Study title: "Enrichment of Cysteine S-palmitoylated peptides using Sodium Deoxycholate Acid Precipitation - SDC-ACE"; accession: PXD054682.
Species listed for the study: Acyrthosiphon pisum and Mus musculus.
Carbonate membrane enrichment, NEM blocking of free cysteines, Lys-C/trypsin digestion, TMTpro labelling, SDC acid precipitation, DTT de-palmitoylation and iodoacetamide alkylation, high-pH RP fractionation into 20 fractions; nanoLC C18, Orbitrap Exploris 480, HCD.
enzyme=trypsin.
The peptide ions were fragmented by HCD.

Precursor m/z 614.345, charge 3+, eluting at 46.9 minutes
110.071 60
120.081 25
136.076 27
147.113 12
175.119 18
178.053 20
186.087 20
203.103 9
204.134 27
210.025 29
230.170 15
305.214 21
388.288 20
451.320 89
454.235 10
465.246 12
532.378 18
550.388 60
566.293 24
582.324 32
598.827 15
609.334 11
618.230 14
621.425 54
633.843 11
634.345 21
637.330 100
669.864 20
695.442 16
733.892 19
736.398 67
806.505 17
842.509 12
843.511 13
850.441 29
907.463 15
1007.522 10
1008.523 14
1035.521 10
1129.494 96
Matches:
#1 [+304.2071]-C[+57.0215]TAVNGQGQAVK[+304.2071] - 99%
Chemical formula: C65[13C]14H135N19[15N]4O24S; Calculated monoisotopic mass: 1840.0122 Da; Intensity explained: 50%; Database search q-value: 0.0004; Protein match: Intercellular adhesion molecule 5 (Icam5, Q60625); Position in protein: 470-481; Protein's organism: Mus musculus; Measured neutral mass: 1840.013 Da; Order taken from the database: G8-Q9
Matched peaks: 186.087: internal-GQ, 305.214: intact tag, 451.320: y1, 465.246: b1, 532.378: y2-H2O, 550.388: y2, 566.293: b2, 609.334: a3, 621.425: y3, 637.330: b3, 736.398: b4, 806.505: y5, 850.441: b5, 907.463: b6, 1007.522: a7, 1035.521: b7